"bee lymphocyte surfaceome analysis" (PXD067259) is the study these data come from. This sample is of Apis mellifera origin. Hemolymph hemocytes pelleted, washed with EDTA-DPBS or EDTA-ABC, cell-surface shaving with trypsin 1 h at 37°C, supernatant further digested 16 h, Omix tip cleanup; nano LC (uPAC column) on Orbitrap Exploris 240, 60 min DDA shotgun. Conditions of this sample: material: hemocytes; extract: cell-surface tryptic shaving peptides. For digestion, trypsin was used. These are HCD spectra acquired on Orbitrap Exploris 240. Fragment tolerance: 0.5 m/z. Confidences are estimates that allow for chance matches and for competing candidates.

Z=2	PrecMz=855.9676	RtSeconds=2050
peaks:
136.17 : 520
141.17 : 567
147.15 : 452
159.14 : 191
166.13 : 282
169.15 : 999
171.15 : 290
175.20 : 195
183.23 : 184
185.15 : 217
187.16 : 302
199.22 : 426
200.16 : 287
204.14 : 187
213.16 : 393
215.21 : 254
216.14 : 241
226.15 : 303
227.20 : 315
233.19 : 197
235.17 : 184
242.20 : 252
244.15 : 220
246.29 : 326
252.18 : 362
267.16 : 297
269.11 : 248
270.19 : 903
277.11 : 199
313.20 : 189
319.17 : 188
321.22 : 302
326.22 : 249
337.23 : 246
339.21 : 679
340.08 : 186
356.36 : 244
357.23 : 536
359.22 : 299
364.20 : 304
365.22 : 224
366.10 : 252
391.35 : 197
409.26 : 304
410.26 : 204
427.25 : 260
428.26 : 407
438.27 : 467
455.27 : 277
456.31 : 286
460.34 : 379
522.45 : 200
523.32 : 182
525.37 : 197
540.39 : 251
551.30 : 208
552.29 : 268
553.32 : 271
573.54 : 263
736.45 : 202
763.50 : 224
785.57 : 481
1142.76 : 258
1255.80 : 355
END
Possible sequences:
1. PATSVLENNPDITIVK (99%)
Precursor mass error: +0.4 ppm
Share of listed intensity explained: 43%
Backbone bonds with an ion: 11 of 15
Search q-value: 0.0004
Protein's organism: Apis mellifera
Measured neutral mass: 1709.921 Da
Residues whose order the peaks leave open: P1-A2, E7-N9, P10-D11
Interpreted peaks: 141.17: a2, 147.15: y1, 169.15: b2, 242.20: a3, 246.29: y2, 252.18: b3-H2O, 270.19: b3, 339.21: b4-H2O, 357.23: b4, 359.22: y3, 428.26: a5, 438.27: b5-H2O, 456.31: b5, 460.34: y4, 551.30: b6-H2O, 573.54: y5, 785.57: y7, 1142.76: y10, 1255.80: y11